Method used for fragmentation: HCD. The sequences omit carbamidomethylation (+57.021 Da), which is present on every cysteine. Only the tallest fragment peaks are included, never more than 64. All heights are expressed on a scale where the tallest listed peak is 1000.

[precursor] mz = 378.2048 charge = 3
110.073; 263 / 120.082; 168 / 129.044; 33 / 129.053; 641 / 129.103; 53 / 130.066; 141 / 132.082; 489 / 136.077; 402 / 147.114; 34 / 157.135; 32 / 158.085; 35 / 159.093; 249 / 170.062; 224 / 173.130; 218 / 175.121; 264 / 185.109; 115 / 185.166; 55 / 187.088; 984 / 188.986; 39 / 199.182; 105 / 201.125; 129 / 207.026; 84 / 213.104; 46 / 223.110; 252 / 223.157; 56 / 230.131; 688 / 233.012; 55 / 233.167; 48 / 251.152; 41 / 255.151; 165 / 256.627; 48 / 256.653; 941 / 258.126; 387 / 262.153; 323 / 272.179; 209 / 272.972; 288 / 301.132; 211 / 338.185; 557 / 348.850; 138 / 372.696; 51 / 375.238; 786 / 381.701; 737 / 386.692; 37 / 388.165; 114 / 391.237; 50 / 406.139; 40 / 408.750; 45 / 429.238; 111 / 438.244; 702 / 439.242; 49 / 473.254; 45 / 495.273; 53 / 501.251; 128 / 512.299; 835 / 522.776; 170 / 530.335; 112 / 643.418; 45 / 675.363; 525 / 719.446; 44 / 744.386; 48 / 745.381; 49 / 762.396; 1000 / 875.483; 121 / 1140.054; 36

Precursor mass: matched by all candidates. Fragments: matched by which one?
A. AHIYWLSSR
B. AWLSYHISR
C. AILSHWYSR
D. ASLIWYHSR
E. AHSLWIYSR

B, peptide AWLSYHISR. Counting the matched b and y ions gives 2 for A, 12 for B, 2 for C, 2 for D and 2 for E.

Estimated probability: 99%
Identified fragments: imm(H) = 110.073, imm(Y) = 136.077, imm(W) = 159.093, internal-LS-CO = 173.130, y1 = 175.121, internal-LS = 201.125, internal-HI-CO = 223.157, a2 = 230.131, internal-HI = 251.152, y4(2+) = 256.653, b2 = 258.126, y2 = 262.153, internal-YH = 301.132, y5(2+) = 338.185, y6-H2O(2+) = 372.696, y3 = 375.238, y6(2+) = 381.701, internal-SYH = 388.165, y7-H2O(2+) = 429.238, y7(2+) = 438.244, y4-NH3 = 495.273, internal-LSYH = 501.251, y4 = 512.299, y8-NH3(2+) = 522.776, y5 = 675.363, y6-H2O = 744.386, y6 = 762.396, y7 = 875.483